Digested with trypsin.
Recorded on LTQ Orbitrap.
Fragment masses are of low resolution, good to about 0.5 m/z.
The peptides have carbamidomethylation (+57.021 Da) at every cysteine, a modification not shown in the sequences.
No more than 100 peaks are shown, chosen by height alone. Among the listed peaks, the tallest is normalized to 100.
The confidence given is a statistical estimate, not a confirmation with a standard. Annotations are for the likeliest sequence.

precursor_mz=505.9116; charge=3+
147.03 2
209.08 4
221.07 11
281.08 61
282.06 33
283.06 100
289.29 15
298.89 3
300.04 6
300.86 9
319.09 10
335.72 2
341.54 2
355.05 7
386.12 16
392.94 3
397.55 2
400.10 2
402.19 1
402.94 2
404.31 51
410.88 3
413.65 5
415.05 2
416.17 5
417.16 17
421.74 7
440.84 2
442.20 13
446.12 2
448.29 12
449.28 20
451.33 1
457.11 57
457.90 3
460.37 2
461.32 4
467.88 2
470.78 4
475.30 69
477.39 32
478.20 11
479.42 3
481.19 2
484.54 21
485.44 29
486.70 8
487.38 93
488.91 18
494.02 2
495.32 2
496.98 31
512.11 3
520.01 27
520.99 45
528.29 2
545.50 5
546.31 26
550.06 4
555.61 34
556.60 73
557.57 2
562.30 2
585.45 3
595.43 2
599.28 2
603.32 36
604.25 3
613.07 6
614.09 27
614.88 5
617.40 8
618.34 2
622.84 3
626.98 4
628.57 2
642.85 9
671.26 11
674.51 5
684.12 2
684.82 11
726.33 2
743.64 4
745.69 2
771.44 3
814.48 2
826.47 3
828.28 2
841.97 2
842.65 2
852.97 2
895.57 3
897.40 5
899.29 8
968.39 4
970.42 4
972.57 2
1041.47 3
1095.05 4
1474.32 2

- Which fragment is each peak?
  y3 +GGR 289.29
y4 +D 404.31
y5 +A 475.30
y6 +A 546.31
y7 +G 603.32
y8 +A 674.51
b5 487.38
b9 771.44
b10^2 +A 421.74
b11^2 +A 457.11
b12 +G 970.42
b13 +A 1041.47
b14^2 +A 556.60
b17^2 +DGG 671.26
y7-H2O 585.45
y12-H2O^2 470.78
b11-H2O 895.57
b11-H2O^2 448.29
b9^2 or y4-H2O 386.12
b16^2 or y16-H2O^2 642.85
y7 isotope 604.25

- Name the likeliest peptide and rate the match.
    GRESGAAAAAAGAADGGR 98%

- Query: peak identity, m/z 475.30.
  Ion: y5. m/z: 475.30. Corresponds to the last 5 residues (ADGGR), charge 1+.

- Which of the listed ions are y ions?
  y3, y4, y5, y6, y7 and y8.